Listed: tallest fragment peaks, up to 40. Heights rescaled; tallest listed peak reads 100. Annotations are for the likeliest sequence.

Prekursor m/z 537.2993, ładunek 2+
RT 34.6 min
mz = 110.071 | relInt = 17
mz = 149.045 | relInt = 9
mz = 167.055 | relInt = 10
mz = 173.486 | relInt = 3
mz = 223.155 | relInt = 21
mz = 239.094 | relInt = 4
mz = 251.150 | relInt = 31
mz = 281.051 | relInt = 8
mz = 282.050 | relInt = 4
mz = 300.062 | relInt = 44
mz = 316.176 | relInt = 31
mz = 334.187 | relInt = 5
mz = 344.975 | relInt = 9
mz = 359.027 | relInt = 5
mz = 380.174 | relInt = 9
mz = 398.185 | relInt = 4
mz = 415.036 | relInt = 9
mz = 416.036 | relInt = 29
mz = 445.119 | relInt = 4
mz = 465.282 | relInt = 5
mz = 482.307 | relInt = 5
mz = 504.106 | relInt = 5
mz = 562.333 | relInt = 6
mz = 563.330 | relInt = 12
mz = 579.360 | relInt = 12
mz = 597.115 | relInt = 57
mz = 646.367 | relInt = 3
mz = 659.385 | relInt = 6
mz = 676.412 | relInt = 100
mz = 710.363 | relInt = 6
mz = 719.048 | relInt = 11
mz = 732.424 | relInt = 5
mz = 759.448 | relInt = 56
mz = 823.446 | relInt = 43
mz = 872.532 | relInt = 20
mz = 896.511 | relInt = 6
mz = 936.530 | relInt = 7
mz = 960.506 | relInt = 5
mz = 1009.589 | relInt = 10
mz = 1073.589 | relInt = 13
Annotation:
110.071 Imm-H
223.155 a2
251.150 b2
334.187 b3-CH4SO
380.174 b3-H2O
398.185 b3
465.282 y4-NH3
482.307 y4
562.333 y5-NH3
579.360 y5
659.385 y6-NH3
676.412 y6
759.448 y7-CH4SO
823.446 y7
872.532 y8-CH4SO
936.530 y8
1073.589 p
Peptide: HLM[+15.9949]PPPPRL 0.99
Molecular formula: C49H80N14O11S
Theoretical neutral mass: 1072.5852 Da
Share of listed intensity explained: 56%
Source protein: Cleavage and polyadenylation specificity factor subunit 7 (CPSF7, Q8N684)
Organism: Homo sapiens
Order not fixed by the main ion series: P6-L9

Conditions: The sample originates from Homo sapiens. Conditions of this sample: run type: fraction series; strain: SK-N-MC expressing HLA-A*02:01; material: cells; health: Ewing sarcoma; treatment: untreated; extract: HLA class I peptides (bb7.2 immunoprecipitation); fraction: 9. The peptides were measured without protease digestion. Mass spectrometer: Orbitrap Fusion.